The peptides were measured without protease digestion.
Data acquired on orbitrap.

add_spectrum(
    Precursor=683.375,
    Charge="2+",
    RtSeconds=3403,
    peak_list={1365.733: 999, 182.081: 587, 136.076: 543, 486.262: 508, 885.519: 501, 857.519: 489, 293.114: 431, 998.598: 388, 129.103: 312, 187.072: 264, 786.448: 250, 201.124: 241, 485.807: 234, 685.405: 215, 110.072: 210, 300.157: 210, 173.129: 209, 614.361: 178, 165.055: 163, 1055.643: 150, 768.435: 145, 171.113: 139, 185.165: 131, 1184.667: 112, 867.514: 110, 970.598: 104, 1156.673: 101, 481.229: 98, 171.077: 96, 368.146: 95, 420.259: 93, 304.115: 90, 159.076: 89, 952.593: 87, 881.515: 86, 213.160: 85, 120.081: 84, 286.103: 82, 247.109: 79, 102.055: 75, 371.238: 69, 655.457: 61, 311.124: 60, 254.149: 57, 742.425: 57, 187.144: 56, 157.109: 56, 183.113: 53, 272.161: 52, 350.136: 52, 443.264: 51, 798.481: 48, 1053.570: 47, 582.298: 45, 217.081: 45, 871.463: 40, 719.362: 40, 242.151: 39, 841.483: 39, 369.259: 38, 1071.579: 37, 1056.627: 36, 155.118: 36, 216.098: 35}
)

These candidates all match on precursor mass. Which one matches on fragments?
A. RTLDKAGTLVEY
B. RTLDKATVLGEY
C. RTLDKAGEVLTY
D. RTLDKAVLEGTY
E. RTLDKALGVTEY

Candidate B.

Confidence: 99%
Explained peaks: {"Imm-E": 102.06, "Imm-Y": 136.08, "int. GE-CO": 159.08, "int. LG": 171.11, "int. TV-CO": 173.13, "y1": 182.08, "int. TV-H2O": 183.11, "int. VL-CO": 185.17, "int. GE": 187.07, "int. TV": 201.12, "int. VL": 213.16, "int. ATV-H2O": 254.15, "int. ATV": 272.16, "y2-H2O": 293.11, "int. LGE": 300.16, "y2": 311.12, "y3-H2O": 350.14, "y3": 368.15, "b3": 371.24, "b8^2": 443.26, "y4": 481.23, "b4": 486.26, "b5": 614.36, "b6": 685.41, "b7-H2O": 768.44, "b7": 786.45, "a8": 857.52, "b8-H2O": 867.51, "b8": 885.52, "b9": 998.60, "a11": 1156.67, "b11": 1184.67, "precursor": 1365.73}